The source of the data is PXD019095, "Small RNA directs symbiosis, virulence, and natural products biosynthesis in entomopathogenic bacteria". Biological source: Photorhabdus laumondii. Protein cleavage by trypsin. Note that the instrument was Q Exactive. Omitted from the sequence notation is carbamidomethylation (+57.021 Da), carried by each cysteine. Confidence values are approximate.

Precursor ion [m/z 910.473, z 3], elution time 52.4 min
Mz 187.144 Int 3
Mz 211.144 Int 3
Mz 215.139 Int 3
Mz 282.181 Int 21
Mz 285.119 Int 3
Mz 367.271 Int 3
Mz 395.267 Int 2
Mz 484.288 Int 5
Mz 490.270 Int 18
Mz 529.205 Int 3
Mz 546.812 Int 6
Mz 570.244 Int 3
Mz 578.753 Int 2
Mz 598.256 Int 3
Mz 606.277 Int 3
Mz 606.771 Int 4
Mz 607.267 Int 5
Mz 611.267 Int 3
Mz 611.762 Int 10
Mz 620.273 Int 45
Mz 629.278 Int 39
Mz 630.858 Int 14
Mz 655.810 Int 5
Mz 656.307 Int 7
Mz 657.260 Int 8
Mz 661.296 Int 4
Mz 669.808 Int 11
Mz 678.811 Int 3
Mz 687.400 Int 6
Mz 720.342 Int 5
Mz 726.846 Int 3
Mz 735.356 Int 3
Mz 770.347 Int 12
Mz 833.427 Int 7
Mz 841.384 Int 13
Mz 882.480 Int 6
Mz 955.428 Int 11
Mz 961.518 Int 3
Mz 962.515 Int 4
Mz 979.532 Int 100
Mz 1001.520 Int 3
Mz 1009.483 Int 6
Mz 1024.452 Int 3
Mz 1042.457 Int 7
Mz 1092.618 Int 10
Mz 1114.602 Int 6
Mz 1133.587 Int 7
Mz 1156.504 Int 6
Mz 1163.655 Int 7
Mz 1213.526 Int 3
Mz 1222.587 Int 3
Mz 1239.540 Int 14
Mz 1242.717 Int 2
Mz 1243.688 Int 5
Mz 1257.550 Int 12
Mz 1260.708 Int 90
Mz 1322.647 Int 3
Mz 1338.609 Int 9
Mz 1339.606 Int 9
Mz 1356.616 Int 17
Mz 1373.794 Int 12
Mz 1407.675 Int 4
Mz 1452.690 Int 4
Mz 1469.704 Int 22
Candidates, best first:
#1 DFEHQLANSNTVLPALPGNNISHLK (0.99)
Mods: none
Matched intensity: 85%
Backbone bonds with an ion: 15 of 24
Source protein: Insecticidal toxin complex protein TccB (GPY51_13265, A0A6L9JTC1)
Residues: 950-974
Observed mass: 2728.397 Da
Residues the ladder does not order: D1-H4, G18-I21, S22-K25
Fragment annotation: 979.532 (y9) | 1260.708 (y12) | 620.273 (b11-H2O 2+) | 629.278 (b11 2+) | 1469.704 (b13) | 282.181 (internal LPA) | 490.270 (y9 2+) | 1356.616 (b12) | 630.858 (y12 2+) | 1239.540 (b11-H2O) | 841.384 (b7) | 770.347 (b6) | 1257.550 (b11) | 1373.794 (y13) | 669.808 (b12-H2O 2+) | 955.428 (b8) | 1092.618 (y10) | 1339.606 (b12-H2O M+1) | 1338.609 (b12-H2O) | 657.260 (b5) | 1163.655 (y11) | 1042.457 (b9) | 546.812 (y10 2+) | 687.400 (y13 2+) | 882.480 (y8) | 1156.504 (b10) | 484.288 (y4) | 1243.688 (y12-NH3) | 962.515 (y9-NH3) | 1452.690 (b13-NH3) | 678.811 (b12 2+) | 961.518 (y9-H2O) | 735.356 (b13 2+) | 529.205 (b4) | 570.244 (b10-NH3 2+) | 726.846 (b13-NH3 2+) | 211.144 (internal LP) | 1024.452 (b9-H2O) | 395.267 (internal LPAL) | 578.753 (b10 2+)